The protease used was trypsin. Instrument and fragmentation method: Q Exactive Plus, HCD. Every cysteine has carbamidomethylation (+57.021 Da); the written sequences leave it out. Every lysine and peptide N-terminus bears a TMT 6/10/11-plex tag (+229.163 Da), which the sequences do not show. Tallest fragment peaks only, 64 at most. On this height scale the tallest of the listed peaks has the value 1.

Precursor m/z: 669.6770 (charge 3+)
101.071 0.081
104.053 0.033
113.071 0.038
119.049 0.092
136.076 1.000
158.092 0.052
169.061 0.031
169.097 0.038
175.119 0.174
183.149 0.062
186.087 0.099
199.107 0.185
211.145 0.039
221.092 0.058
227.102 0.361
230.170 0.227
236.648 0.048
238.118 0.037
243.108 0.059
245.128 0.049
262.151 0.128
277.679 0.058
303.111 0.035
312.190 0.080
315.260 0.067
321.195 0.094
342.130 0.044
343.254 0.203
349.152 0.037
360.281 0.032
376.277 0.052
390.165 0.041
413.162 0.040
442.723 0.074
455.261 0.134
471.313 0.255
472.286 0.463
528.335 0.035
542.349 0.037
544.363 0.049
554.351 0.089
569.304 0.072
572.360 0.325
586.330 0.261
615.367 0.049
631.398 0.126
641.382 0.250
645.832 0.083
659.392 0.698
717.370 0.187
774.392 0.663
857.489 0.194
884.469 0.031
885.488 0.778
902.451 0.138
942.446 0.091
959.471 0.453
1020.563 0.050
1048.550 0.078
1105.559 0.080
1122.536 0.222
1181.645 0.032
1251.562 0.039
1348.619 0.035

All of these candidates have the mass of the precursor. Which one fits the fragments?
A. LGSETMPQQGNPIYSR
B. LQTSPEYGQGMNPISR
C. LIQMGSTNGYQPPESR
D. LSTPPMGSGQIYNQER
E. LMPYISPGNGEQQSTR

Answer: B
b and y ions matched in the spectrum: 3 for A, 17 for B, 3 for C, 2 for D and 2 for E.

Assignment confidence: 99%
Annotation: 175.119 [y1] | 262.151 [y2] | 472.286 [y4] | 236.648 [y4++] | 586.330 [y5] | 717.370 [y6] | 774.392 [y7] | 902.451 [y8] | 959.471 [y9] | 1122.536 [y10] | 1348.619 [y12] | 343.254 [b1] | 471.313 [b2] | 572.360 [b3] | 659.392 [b4] | 885.488 [b6] | 1048.550 [b7] | 158.092 [y1-NH3] | 455.261 [y4-NH3] | 569.304 [y5-NH3] | 442.723 [y8-H2O++] | 942.446 [y9-NH3] | 554.351 [b3-H2O] | 641.382 [b4-H2O] | 315.260 [a1] | 544.363 [a3] | 631.398 [a4] | 857.489 [a6] | 183.149 [int PI-CO] | 186.087 [int GQ] | 199.107 [int PE-CO] | 211.145 [int PI] | 221.092 [int YG] | 227.102 [int PE] | 243.108 [int GQG] | 303.111 [int GMN] | 349.152 [int YGQ] | 390.165 [int PEY] | 101.071 [immonium Q] | 104.053 [immonium M] | 136.076 [immonium Y] | 230.170 [tag ion]